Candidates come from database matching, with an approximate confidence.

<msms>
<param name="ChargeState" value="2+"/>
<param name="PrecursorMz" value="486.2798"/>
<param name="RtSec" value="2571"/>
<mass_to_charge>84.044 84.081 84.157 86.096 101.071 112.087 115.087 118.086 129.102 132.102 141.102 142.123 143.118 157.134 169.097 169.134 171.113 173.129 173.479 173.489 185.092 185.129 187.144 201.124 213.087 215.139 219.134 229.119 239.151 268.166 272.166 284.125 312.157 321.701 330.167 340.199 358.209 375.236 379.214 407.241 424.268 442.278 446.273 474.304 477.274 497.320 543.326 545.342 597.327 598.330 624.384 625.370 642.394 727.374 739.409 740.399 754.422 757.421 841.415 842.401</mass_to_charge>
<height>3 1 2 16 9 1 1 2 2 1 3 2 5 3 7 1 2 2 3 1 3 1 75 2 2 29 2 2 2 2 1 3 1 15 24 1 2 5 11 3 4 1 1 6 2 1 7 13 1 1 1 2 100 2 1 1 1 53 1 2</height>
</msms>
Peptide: TLDPAVRTV [99%]
Modified residues: none
Formula: C42H74N12O14
Calculated mass: 970.5447 Da
Share of listed intensity explained: 87%
Bond coverage: 7 of 8
Protein: RING finger protein 150 (RNF150, Q9ULK6)
Protein's organism: Homo sapiens
Observed mass: 970.545 Da
Order not fixed by the main ion series: T1-L2
Assigned peaks:
86.096	Imm-L/I
112.087	Imm-R-NH3
118.086	y1
141.102	internal-PA-CO
143.118	internal-AV-CO
169.097	internal-PA
171.113	internal-AV
185.092	internal-DP-CO
187.144	a2
201.124	y2-H2O
213.087	internal-DP
215.139	b2
219.134	y2
229.119	internal-LD
268.166	internal-PAV
284.125	internal-DPA
312.157	b3-H2O
321.701	y6(2+)
330.167	b3
358.209	y3-NH3
375.236	y3
379.214	y7(2+)
424.268	internal-PAVR
474.304	y4
477.274	p-H2O(2+)
545.342	y5
597.327	b6
624.384	y6-H2O
625.370	y6-NH3
642.394	y6
739.409	y7-H2O
740.399	y7-NH3
757.421	y7

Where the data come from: The sample was sourced from Homo sapiens. Sample details: run type: fraction series; strain: SK-N-MC expressing HLA-A*02:01; material: cells; health: Ewing sarcoma; treatment: interferon gamma; dose: 100 IU/mL; time: 24 h; extract: HLA class I peptides (bb7.2 immunoprecipitation); fraction: 4. The workflow contained no protease digestion step. Acquisition details: instrument Orbitrap Fusion, fragmentation HCD.